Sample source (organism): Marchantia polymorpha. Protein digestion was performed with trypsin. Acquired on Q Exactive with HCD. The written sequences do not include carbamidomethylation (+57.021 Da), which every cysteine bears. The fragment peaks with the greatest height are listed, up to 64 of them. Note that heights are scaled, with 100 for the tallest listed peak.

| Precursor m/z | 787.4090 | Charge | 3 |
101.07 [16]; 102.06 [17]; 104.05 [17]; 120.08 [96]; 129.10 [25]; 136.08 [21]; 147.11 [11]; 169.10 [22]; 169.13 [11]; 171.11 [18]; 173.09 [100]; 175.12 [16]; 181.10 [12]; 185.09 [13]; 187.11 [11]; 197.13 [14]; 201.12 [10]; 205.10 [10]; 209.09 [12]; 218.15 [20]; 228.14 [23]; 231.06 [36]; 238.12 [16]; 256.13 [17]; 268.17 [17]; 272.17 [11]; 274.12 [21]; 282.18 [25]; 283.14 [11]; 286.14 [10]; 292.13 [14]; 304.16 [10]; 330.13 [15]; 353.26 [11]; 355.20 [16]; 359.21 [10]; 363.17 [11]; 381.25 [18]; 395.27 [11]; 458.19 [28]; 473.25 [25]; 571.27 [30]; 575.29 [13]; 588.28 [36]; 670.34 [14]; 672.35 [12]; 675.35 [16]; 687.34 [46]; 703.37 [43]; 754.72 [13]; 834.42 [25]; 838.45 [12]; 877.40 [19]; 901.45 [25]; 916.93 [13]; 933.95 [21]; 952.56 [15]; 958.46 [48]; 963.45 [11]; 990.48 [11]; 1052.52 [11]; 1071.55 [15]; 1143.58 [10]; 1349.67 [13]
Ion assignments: 147.11: y1+ +K | 218.15: y2+ +A | 1052.52: y9+ | 1349.67: y12+ +PSI | 675.35: y12++ | 877.40: y15++ +DCE | 933.95: y16++ +L | 990.48: y17++ +I | 197.13: b2+ +VP | 268.17: b3+ +A | 381.25: b4+ +L | 129.10: y1-H2O+ | 201.12: y2-NH3+ | 169.13: a2+ | 353.26: a4+ | 282.18: int. PAL | 395.27: int. PALI | 102.06: imm E | 120.08: imm F
Peptide: VPALILDCEPSIDFSKDIEAK
Confidence in the match: 90%
Mods: only the fixed ones
Elemental formula: C105H170N24O35S
Theoretical neutral mass: 2359.1981 Da
Share of listed intensity explained: 29%
Backbone bonds with an ion: 9 of 20
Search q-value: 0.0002
Protein: Deoxynucleoside kinase domain-containing protein (AXG93_4762s1050, A0A176W368)
Protein positions: 605-625
Precursor neutral mass: 2359.205 Da
Order not fixed by the main ion series: V1-P2, D7-E9, P10-I12, D13-E19